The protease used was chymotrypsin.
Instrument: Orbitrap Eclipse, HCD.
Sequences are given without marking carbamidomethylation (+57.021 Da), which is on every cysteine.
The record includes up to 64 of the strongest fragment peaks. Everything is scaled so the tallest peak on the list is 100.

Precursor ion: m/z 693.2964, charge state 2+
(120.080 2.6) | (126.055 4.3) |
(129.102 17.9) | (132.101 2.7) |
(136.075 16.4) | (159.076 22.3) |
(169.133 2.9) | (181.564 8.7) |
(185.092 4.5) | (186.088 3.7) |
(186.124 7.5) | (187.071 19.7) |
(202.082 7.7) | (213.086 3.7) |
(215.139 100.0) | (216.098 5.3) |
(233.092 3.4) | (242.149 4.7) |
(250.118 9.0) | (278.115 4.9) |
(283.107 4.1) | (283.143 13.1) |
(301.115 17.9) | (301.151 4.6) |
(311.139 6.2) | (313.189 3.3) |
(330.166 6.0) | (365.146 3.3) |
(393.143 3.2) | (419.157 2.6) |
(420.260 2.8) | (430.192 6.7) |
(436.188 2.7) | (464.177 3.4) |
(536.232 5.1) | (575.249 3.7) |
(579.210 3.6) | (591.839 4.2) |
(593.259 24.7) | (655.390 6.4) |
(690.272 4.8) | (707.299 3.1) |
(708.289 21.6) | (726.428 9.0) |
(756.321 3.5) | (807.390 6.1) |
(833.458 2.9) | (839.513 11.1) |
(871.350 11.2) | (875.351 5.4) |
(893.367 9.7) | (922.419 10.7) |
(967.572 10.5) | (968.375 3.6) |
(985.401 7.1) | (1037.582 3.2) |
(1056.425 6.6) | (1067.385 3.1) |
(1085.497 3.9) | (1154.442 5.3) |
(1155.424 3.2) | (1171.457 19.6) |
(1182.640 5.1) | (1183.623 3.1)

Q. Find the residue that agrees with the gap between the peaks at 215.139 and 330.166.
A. Delta = 115.027; match: aspartate (D) (residue mass 115.027).

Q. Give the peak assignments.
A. 136.075: immonium Y, 159.076: a2, 185.092: int DP-CO, 186.088: int AN, 186.124: int GK, 187.071: b2, 213.086: int DP, 215.139: y2, 250.118: int NY-CO, 278.115: int NY, 283.107: b3-H2O, 301.115: b3, 301.151: int DGK, 330.166: y3, 393.143: int NYD, 430.192: int DGKE, 464.177: b4, 536.232: int KEYD, 579.210: b5, 807.390: y7, 875.351: b8-H2O, 893.367: b8, 922.419: y8, 1056.425: b9, 1085.497: y9, 1154.442: b10-NH3, 1171.457: b10

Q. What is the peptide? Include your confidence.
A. DANYDGKEYDPV
Confidence in the match: 0.99
Next best: nothing close

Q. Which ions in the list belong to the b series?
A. b2, b3, b4, b5, b8, b9 and b10.

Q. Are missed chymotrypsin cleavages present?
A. 2: after Y4 and Y9.

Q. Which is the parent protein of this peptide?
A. Microtubule-associated protein RP/EB family member 2 (MAPRE2, Q15555), residues 159 to 170.